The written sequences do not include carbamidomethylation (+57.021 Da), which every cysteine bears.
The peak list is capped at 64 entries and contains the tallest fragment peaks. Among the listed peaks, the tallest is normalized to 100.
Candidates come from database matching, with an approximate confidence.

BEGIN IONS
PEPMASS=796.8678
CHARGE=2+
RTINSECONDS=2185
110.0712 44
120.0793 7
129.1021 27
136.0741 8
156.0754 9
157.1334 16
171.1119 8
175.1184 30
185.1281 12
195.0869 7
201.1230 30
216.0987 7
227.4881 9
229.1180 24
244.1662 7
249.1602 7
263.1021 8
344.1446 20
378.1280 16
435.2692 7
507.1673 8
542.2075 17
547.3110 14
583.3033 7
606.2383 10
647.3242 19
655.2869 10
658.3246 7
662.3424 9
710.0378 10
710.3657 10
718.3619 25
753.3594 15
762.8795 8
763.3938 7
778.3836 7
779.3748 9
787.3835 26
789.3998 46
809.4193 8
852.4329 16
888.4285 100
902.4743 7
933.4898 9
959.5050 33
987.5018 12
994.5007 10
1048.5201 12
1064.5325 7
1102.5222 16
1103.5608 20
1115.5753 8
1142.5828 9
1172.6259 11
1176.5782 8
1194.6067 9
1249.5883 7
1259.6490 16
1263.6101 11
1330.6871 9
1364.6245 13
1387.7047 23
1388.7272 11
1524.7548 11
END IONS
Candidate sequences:
1) VEDFDVPEDAELSK, near certain, 99%
Modifications: none
Formula: C69H105N15O28
Precursor mass error: -2.7 ppm
Bonds covered: 7 of 13
Protein: Basal cell adhesion molecule (BCAM, Q9MZ08)
Residues: 339-352
Organism: Bos taurus
Fragment annotation:
| m/z | ion |
|---|---|
| 120.08 | immonium F |
| 129.10 | y1-H2O |
| 201.12 | a2 |
| 229.12 | b2 |
| 344.14 | b3 |
| 378.13 | DFD internal |
| 542.21 | PEDAE internal |
| 547.31 | y5 |
| 606.24 | b5 |
| 662.34 | y6 |
| 888.43 | y8 |
| 987.50 | y9 |
| 1102.52 | y10 |
| 1249.59 | y11 |
| 1364.62 | y12 |
Probably mixed in: ALLHSACVKPGESVLVHGASGGVGIAACQIAR/4 at m/z 797.17, with y1 175.12, b2 185.13, b4 435.27, y5 647.32, y6 718.36, y7 789.40, b8 852.43, y9 959.51, y12 1172.63, y13 1259.65, y14 1330.69, y15 1387.70

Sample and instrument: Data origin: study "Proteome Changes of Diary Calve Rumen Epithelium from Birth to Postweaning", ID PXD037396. organism=Bos taurus. Recorded for this sample: strain: Holstein; material: rumen epithelium. Proteolysis was carried out with trypsin. Acquired on Q Exactive HF with HCD.